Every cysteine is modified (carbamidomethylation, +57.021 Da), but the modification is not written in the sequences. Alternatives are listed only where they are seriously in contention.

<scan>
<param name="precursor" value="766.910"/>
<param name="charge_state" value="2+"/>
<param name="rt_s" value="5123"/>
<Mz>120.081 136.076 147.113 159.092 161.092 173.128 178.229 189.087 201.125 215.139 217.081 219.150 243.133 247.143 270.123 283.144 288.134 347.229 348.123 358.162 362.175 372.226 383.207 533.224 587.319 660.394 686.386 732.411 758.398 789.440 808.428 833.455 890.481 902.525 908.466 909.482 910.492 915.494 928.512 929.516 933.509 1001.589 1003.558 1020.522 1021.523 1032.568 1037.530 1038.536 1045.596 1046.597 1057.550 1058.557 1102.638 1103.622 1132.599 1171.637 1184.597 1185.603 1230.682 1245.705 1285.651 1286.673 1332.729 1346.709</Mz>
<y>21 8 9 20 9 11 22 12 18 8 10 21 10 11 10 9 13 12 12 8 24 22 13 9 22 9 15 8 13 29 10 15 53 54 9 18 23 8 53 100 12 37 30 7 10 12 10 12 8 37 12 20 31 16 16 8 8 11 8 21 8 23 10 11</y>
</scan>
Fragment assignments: 120.081 -> F immonium; 147.113 -> y1; 159.092 -> W immonium; 270.123 -> b2-H2O; 288.134 -> b2; 372.226 -> y3; 383.207 -> b3-H2O; 587.319 -> y6; 686.386 -> y7; 758.398 -> precursor-NH3(2+); 833.455 -> y8; 890.481 -> y9; 1003.558 -> y10; 1132.599 -> y11; 1245.705 -> y12; 1346.709 -> y13
Proposed peptides:
- WTLELGFVGSAPQK	firm
Formula: C72H109N17O20
Calculated monoisotopic mass: 1531.8035 Da
Matched intensity: 27%
Source protein: Neuroendocrine convertase 2 (Pcsk2, P21661)
Position in protein: 567-580
Species: Mus musculus
Observed mass: 1531.805 Da
Peptide ends: one end was not made by the enzyme

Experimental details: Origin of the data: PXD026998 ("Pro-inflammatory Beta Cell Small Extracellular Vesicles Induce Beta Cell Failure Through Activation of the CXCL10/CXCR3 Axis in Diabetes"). Species of origin: Mus musculus. Experimental condition: strain: MIN6; material: small extracellular vesicles from beta cells. Enzyme used for proteolysis: trypsin. Instrument: Orbitrap Fusion Lumos; fragmentation: HCD.